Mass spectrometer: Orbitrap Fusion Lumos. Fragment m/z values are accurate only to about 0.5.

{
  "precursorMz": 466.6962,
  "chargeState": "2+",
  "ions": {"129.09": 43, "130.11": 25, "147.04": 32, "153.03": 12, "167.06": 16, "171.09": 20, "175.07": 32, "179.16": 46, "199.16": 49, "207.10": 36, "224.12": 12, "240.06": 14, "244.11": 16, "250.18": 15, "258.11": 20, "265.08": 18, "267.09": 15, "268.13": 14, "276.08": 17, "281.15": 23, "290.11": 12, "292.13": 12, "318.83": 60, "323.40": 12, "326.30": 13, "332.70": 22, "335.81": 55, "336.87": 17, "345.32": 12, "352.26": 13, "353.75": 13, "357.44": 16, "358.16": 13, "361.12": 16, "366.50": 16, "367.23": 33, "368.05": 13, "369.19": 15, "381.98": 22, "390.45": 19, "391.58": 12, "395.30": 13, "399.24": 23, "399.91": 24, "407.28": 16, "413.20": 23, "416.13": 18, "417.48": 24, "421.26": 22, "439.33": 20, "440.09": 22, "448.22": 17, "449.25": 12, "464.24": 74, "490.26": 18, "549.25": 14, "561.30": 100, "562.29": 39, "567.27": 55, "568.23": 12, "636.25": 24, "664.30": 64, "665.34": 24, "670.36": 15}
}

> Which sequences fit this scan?
TPS[+79.9663]PGHEK
How sure: 0.99

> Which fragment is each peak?
- 318.83: y6-H3PO4 2+
- 567.27: y5
- 199.16: b2
- 129.09: y1-H2O
- 147.04: y1
- 636.25: y6-H3PO4
- 413.20: y3
- 171.09: a2
- 276.08: y2
- 568.23: y5 isotope